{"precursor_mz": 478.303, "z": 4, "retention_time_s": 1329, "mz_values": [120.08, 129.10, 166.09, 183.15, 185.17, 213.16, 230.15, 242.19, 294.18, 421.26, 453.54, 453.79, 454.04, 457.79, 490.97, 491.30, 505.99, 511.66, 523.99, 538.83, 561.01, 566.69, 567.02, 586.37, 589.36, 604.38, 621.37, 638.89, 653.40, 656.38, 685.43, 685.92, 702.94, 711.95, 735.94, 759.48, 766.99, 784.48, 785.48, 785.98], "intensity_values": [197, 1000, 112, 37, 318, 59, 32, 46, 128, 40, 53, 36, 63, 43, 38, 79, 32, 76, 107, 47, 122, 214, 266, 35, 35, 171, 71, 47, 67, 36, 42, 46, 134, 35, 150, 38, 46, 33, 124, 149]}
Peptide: VLKVTKGKGSKKSFKKF
Confidence: 99%
Other contenders: none found
Mods: none
Share of listed intensity explained: 58%
Residues whose order the peaks leave open: G7-K11, S13-K15
Ions assigned:
y1 +F	166.09
y2 +K	294.18
y5 +SFK	656.38
y6 +K	784.48
y11²⁺	621.37
y12²⁺ +K	685.43
y13²⁺ +T	735.94
y13³⁺	490.97
y14²⁺ +V	785.48
y14³⁺	523.99
y15³⁺ +K	566.69
y16³⁺ +L	604.38
y16⁴⁺	453.54
b2 +VL	213.16
y8-H2O²⁺	491.30
a2	185.17
int TK	230.15
int LK	242.19
imm. F	120.08
y16⁴⁺+i	453.79
y16⁴⁺+2i	454.04
y15³⁺+i	567.02
y12²⁺+i	685.92
y14²⁺+i	785.98

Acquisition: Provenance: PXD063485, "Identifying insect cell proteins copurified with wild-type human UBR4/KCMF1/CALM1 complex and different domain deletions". The sample under study is from Trichoplusia ni. Human UBR4/KCMF1/CALM1 E4 ubiquitin ligase complexes (wild type and deletions of the KCMF1 ZZ-DZB domain, the UBR4 BS2 domain or the UBR4 UBL domain) were purified from insect cells. LC-MS identified insect proteins that copurify with the complexes, looking for proteins lost on domain deletion. Digests with three proteases were used to map the native N-termini of the copurified proteins. Each run is a combined search result covering several complex variants. Recorded for this sample: strain: High Five cells; material: purified recombinant human UBR4/KCMF1/CALM1 complex with copurified insect proteins; extract: HisTrap affinity and size-exclusion purification. The proteins were cleaved with Asp-N. Fragmentation by HCD; spectra measured on Orbitrap Exploris 480.